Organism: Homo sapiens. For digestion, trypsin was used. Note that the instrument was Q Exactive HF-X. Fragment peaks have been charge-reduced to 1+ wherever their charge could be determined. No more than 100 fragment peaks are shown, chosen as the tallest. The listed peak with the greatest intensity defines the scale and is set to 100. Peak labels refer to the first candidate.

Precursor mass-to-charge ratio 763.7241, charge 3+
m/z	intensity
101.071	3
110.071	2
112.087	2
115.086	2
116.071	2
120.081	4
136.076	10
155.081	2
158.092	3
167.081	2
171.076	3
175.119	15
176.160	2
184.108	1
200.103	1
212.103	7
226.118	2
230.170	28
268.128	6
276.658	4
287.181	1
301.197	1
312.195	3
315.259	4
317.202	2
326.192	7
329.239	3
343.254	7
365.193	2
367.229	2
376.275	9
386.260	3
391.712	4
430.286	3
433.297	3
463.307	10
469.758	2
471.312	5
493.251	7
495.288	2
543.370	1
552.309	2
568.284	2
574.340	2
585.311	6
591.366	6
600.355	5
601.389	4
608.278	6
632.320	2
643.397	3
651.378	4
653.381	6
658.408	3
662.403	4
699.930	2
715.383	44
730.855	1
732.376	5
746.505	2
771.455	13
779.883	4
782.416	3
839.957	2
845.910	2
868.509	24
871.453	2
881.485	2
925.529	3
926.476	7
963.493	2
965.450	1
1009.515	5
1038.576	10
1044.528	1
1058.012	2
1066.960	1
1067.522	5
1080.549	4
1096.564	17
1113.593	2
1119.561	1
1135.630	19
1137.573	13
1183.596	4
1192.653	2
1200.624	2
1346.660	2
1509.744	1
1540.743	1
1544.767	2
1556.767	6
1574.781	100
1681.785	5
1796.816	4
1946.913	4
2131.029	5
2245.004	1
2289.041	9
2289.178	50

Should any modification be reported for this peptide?
Affirmative: a TMT 6/10/11-plex tag on the N-terminus.

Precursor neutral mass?
The m/z less the proton mass (1.00728), all multiplied by 3, is 2288.150 Da.

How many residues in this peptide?
Residues: 17.

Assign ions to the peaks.
immonium Q at 101.071, immonium R-NH3 at 112.087, immonium F at 120.081, immonium Y at 136.076, y1-NH3 at 158.092, y1 at 175.119, internal-PN-CO at 184.108, internal-AQ at 200.103, internal-PN at 212.103, internal-PQ at 226.118, intact tag at 230.170, a1 at 315.259, b1 at 343.254, b2 at 471.312, y5-NH3 at 568.284, y5 at 585.311, b3 at 600.355, b4 at 715.383, y12-NH3^2 at 730.855, y6 at 732.376, y7-NH3 at 871.453, b6 at 926.476, y16-NH3^2 at 965.450, y9-NH3 at 1096.564, y9 at 1113.593, y10-NH3 at 1183.596, y10 at 1200.624, y11-NH3 at 1346.660, y13-H2O at 1556.767, y13 at 1574.781, y16 at 1946.913

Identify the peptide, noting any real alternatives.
{"[+229.1629]-LQEDPNYSPQRFPNAQR": 0.99}

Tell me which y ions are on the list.
y1, y5, y6, y9, y10, y13 and y16.

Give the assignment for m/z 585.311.
The peak at m/z 585.311 is assigned to y5, which represents the last 5 residues (PNAQR), charge 1+.

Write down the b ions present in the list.
b1, b2, b3, b4 and b6.